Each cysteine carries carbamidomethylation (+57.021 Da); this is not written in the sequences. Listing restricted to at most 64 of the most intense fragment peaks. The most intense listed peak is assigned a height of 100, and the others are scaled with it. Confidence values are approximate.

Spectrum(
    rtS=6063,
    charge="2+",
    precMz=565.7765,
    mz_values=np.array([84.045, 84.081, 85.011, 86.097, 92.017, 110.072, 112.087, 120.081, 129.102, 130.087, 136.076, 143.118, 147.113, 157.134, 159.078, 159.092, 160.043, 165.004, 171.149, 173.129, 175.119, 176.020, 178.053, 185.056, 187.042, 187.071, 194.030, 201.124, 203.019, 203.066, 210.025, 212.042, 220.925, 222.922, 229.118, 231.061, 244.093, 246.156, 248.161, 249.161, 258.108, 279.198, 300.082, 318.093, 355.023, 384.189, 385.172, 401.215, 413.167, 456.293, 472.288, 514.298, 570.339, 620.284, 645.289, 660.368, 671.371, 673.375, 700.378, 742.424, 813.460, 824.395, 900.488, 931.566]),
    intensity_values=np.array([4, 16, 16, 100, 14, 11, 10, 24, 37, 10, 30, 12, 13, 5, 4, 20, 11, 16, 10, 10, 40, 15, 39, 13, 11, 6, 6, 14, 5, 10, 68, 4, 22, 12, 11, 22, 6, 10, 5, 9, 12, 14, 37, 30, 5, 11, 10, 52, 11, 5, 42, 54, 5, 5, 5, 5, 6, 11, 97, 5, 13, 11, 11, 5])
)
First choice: DDSLWLPER
Match probability: 0.99
Modified residues: none
Calculated monoisotopic mass: 1129.5404 Da
Mass error: -1.7 ppm
Cleavages seen: 6 of 8
Peak labels: E-H2O immonium 84.045; L/I immonium 86.097; R-NH3 immonium 112.087; W immonium 159.092; internal-SL-CO 173.129; y1 175.119; internal-SL 201.124; a2 203.066; b2 231.061; b3-H2O 300.082; b3 318.093; y3-NH3 384.189; y3 401.215; b4-H2O 413.167; y4 514.298; y5 700.378; y6 813.460; y7 900.488

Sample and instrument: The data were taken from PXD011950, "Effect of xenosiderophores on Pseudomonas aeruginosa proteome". This one is from Pseudomonas aeruginosa PAO1. Recorded for this sample: strain: PAO1; material: cell lysate; medium: iron-starvation medium. Proteolytic enzyme: trypsin. Instrument used: Q Exactive.